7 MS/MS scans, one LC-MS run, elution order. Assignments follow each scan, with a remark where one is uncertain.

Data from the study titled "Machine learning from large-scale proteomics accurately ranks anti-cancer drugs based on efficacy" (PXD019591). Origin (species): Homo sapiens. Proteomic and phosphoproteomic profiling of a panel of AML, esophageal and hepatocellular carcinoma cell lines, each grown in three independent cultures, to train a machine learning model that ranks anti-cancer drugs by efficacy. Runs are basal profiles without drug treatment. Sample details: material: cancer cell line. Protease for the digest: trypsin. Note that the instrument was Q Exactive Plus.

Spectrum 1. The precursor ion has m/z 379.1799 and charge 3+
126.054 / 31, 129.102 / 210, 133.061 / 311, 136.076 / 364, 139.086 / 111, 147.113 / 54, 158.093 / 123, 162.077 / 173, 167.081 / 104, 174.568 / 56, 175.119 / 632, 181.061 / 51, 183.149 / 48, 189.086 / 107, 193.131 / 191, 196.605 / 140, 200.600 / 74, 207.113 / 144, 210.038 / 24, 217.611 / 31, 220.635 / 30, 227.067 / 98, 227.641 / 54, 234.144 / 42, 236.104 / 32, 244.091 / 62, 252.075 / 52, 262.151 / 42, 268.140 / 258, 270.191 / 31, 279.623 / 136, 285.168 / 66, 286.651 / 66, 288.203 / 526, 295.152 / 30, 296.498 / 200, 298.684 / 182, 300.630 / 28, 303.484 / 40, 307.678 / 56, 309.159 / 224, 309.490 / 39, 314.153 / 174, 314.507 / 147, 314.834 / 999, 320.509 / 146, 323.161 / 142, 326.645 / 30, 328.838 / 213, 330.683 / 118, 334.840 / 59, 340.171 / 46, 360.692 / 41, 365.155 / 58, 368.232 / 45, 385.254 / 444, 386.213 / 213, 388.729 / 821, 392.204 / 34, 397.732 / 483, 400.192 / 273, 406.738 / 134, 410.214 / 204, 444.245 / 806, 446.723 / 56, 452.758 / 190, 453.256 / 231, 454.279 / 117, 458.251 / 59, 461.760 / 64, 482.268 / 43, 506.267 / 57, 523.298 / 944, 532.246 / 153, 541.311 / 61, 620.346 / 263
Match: DQRPSS[Phospho]PIR
Confidence: 95%
Other contenders: -
Modifications: phosphorylation on S6; Precursor neutral mass: 1134.518 Da
Fragment assignments: 158.093 (y_1-NH3), 175.119 (y_1), 193.131 (y_3++), 200.600 (b_3++), 227.067 (b_2-NH3), 227.641 (y_4-H3PO4++), 244.091 (b_2), 270.191 (y_2-H2O), 288.203 (y_2), 368.232 (y_3-NH3), 385.254 (y_3), 397.732 (y_7-H3PO4++), 400.192 (b_3), 446.723 (y_7++), 454.279 (y_4-H3PO4), 461.760 (y_8-H3PO4++), 541.311 (y_5-H3PO4)

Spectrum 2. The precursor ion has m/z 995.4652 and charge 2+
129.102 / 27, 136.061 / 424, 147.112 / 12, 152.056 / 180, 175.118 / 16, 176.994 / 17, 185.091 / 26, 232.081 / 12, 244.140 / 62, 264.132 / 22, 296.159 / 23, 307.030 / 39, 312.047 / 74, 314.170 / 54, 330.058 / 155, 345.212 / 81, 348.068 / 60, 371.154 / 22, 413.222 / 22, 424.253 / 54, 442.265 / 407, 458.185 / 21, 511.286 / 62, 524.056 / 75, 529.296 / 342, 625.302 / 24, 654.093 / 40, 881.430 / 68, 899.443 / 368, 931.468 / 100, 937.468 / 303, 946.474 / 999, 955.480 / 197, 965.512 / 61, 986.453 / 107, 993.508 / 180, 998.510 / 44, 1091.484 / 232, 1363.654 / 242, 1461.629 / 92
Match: RSSQPS[Phospho]PTAVPASDSPPTK
Confidence: 60%
Other contenders: RSSQPSPT[Phospho]AVPASDSPPTK, probability 15%; RSS[Phospho]QPSPTAVPASDSPPTK, probability 10%
Precursor neutral mass: 1988.916 Da
Fragment assignments for the first candidate: 129.102 (y_1-H2O), 147.112 (y_1), 185.091 (internal-SP), 244.140 (b_2), 296.159 (internal-PPT), 345.212 (y_3), 371.154 (internal-PASD), 424.253 (y_4-H2O), 442.265 (y_4), 458.185 (internal-PASDS), 511.286 (y_5-H2O), 529.296 (y_5), 625.302 (b_6-H3PO4), 881.430 (y_9-H2O), 899.443 (y_9), 946.474 (parent-H3PO4++), 986.453 (parent-H2O++), 993.508 (b_10-H3PO4), 998.510 (y_10), 1091.484 (b_10), 1363.654 (b_14-H3PO4), 1461.629 (b_14)

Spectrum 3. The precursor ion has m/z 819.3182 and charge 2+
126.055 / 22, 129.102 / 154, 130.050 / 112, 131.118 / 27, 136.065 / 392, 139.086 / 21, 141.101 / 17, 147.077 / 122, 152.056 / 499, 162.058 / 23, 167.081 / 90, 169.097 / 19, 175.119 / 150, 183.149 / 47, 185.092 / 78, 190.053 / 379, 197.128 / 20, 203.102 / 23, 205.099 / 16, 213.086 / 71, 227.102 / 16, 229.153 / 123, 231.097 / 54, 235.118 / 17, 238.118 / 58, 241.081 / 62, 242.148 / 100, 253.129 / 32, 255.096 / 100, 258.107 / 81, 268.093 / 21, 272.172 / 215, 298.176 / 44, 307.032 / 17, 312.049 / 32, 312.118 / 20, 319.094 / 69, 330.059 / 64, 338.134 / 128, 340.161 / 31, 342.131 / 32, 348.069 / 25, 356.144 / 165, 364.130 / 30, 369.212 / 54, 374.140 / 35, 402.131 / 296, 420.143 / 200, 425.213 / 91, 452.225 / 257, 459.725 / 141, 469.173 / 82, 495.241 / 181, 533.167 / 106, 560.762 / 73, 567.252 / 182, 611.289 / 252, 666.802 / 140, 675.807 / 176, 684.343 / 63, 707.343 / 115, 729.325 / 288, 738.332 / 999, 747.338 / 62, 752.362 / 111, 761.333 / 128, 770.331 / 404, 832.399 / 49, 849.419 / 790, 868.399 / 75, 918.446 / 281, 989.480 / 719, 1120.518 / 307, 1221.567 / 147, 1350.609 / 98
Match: [Acetyl]-M[Oxidation]ETMAS[Phospho]PGKDNYR
Confidence: 99%
Other contenders: -
Modifications: acetylation on the N-terminus, oxidation on M1 and phosphorylation on S6; Precursor neutral mass: 1636.622 Da
Fragment assignments: 162.058 (a_1), 175.119 (y_1), 190.053 (b_1), 203.102 (internal-ET-CO), 213.086 (internal-ET-H2O), 231.097 (internal-ET), 255.096 (b_2-CH4SO), 319.094 (b_2), 356.144 (b_3-CH4SO), 402.131 (b_3-H2O), 420.143 (b_3), 425.213 (y_7++), 452.225 (y_3), 459.725 (y_8-H3PO4++), 495.241 (y_9-H3PO4++), 533.167 (b_4-H2O), 560.762 (y_10-H3PO4++), 567.252 (y_4), 611.289 (y_11-H3PO4++), 675.807 (y_12-H3PO4++), 752.362 (y_6), 770.331 (parent-H3PO4++), 832.399 (y_7-NH3), 849.419 (y_7), 918.446 (y_8-H3PO4), 989.480 (y_9-H3PO4), 1120.518 (y_10-H3PO4), 1221.567 (y_11-H3PO4), 1350.609 (y_12-H3PO4)

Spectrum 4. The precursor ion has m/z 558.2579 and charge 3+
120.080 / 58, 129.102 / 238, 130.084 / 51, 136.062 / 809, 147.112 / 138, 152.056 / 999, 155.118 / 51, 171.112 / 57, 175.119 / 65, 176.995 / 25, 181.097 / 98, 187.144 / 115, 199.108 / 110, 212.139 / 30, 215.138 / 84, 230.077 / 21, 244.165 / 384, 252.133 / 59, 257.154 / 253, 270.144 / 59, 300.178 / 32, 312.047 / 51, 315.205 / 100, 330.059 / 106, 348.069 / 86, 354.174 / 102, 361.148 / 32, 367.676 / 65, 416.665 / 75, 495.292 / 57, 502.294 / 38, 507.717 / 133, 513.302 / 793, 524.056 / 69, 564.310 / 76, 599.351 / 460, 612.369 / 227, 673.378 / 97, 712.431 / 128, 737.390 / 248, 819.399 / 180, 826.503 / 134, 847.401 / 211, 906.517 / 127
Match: SS[Phospho]GKT[Phospho]PETLVPTAPK
Confidence: 45%
Other contenders: S[Phospho]SGKT[Phospho]PETLVPTAPK, probability 35%; none of these, probability 20%
Precursor neutral mass: 1671.752 Da
Fragment assignments for the first candidate: 129.102 (y_1-H2O), 147.112 (y_1), 244.165 (y_2), 252.133 (internal-PTA-H2O), 257.154 (y_5++), 270.144 (internal-PTA), 315.205 (y_3), 495.292 (y_5-H2O), 513.302 (y_5), 612.369 (y_6), 826.503 (y_8)

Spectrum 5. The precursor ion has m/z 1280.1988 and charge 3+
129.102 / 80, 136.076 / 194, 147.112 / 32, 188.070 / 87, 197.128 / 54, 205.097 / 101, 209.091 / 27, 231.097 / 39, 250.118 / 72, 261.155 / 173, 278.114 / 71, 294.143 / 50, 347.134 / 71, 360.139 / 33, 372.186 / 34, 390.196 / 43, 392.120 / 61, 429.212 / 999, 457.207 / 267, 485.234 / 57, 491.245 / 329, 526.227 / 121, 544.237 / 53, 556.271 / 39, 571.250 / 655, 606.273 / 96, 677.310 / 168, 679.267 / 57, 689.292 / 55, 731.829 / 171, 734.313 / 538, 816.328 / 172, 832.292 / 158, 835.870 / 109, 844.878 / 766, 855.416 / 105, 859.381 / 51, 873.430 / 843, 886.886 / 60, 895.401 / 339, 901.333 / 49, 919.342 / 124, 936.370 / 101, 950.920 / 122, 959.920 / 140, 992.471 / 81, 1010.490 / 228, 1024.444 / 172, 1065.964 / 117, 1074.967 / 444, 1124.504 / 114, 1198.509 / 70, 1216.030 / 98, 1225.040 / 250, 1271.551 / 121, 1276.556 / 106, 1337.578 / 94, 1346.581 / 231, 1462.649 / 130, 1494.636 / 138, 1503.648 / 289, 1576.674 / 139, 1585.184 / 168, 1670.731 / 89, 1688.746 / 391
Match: [Gln->pyro-Glu]-QIS[Phospho]YNYSDLDQSNVTEETPEGEEHHPVADTENK
Confidence: 99%
Other contenders: -
Modifications: cyclisation to pyroglutamate on the N-terminus and phosphorylation on S3; Precursor neutral mass: 3837.575 Da
Fragment assignments: 129.102 (y_1-H2O), 136.076 (imm Y), 147.112 (y_1), 197.128 (a_2), 231.097 (internal-TE), 250.118 (internal-YN-CO), 261.155 (y_2), 278.114 (internal-YN), 294.143 (b_3-H3PO4), 360.139 (internal-TEE), 372.186 (y_3-H2O), 390.196 (y_3), 392.120 (b_3), 457.207 (b_4-H3PO4), 491.245 (y_4), 571.250 (b_5-H3PO4), 606.273 (y_5), 677.310 (y_6), 679.267 (internal-PEGEEH), 731.829 (y_13++), 734.313 (b_6-H3PO4), 832.292 (b_6), 835.870 (y_15-H2O++), 844.878 (y_15++), 855.416 (y_8-H2O), 873.430 (y_8), 886.886 (y_16-NH3++), 895.401 (y_16++), 936.370 (b_8-H3PO4), 950.920 (y_17-H2O++), 959.920 (y_17++), 992.471 (y_9-H2O), 1010.490 (y_9), 1024.444 (y_18++), 1065.964 (y_19-H2O++), 1074.967 (y_19++), 1124.504 (y_20++), 1216.030 (y_22-H2O++), 1225.040 (y_22++), 1337.578 (y_24-H2O++), 1346.581 (y_24++), 1462.649 (y_13), 1576.674 (y_28-H2O++), 1670.731 (y_15-H2O), 1688.746 (y_15)

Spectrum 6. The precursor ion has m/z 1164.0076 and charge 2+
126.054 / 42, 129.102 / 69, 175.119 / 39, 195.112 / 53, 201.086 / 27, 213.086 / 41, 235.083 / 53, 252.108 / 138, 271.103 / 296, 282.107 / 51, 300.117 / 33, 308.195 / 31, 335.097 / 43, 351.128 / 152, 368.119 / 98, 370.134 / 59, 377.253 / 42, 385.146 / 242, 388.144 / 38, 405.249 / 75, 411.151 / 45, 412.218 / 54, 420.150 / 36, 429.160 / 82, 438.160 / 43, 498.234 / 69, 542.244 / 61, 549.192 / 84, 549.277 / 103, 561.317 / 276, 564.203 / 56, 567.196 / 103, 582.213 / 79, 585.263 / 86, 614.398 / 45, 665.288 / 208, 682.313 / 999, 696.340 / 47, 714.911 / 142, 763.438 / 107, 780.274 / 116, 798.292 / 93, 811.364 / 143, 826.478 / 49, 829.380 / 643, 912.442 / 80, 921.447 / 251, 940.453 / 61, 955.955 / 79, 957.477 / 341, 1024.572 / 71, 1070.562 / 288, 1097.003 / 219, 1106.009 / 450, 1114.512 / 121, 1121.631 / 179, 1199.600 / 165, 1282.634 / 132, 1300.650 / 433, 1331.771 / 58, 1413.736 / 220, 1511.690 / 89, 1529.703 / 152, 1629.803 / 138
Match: SGSSS[Phospho]PDSEITELKFPSINHD
Confidence: 90%
Other contenders: -
Modifications: phosphorylation on S5; Precursor neutral mass: 2326.001 Da
Fragment assignments: 213.086 (internal-PD), 252.108 (internal-NH), 271.103 (y_2), 282.107 (internal-PDS-H2O), 300.117 (internal-PDS), 368.119 (y_3-NH3), 385.146 (y_3), 388.144 (b_5-H3PO4), 412.218 (internal-PSIN), 429.160 (internal-PDSE), 498.234 (y_4), 542.244 (internal-PDSEI), 549.277 (internal-PSINH), 585.263 (y_5), 665.288 (y_6-NH3), 682.313 (y_6), 811.364 (y_7-H2O), 829.380 (y_7), 912.442 (y_16-H2O++), 921.447 (y_16++), 940.453 (y_8-NH3), 955.955 (y_17-H3PO4++), 957.477 (y_8), 1070.562 (y_9), 1199.600 (y_10), 1282.634 (y_11-H2O), 1300.650 (y_11), 1413.736 (y_12), 1629.803 (y_14)

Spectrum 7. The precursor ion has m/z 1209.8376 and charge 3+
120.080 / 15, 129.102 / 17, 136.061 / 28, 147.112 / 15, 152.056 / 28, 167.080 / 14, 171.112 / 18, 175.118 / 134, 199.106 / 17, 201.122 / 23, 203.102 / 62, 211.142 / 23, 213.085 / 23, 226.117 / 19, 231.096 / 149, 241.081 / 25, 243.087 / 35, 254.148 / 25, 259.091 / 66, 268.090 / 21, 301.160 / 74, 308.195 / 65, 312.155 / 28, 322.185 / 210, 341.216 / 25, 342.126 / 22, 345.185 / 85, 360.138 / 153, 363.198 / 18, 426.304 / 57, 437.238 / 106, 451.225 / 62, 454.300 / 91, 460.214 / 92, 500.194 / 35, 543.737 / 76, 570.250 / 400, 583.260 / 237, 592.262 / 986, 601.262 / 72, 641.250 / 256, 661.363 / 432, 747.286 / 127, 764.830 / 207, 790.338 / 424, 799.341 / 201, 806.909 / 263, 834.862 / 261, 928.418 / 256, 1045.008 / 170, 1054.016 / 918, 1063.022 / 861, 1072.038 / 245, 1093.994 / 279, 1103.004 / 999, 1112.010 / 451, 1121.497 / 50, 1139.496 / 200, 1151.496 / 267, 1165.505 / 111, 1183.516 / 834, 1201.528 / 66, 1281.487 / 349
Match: LGLGIDEDDPTADDTSAAVTEEMPPLEGDDDTS[Phospho]R
Confidence: 55%
Other contenders: LGLGIDEDDPTADDTSAAVTEEMPPLEGDDDT[Phospho]SR, probability 35%
Precursor neutral mass: 3626.491 Da
Fragment assignments for the first candidate: 171.112 (b_2), 175.118 (y_1), 308.195 (internal-PPL), 341.216 (b_4), 342.126 (internal-TEE-H2O), 345.185 (y_3-H3PO4), 360.138 (internal-TEE), 426.304 (a_5), 437.238 (internal-PPLE), 454.300 (b_5), 460.214 (y_4-H3PO4), 500.194 (internal-PTADD), 543.737 (y_10-H3PO4++), 592.262 (y_11-H3PO4++), 641.250 (y_11++), 747.286 (y_7-H3PO4), 928.418 (b_9), 1183.516 (y_11-H3PO4), 1281.487 (y_11)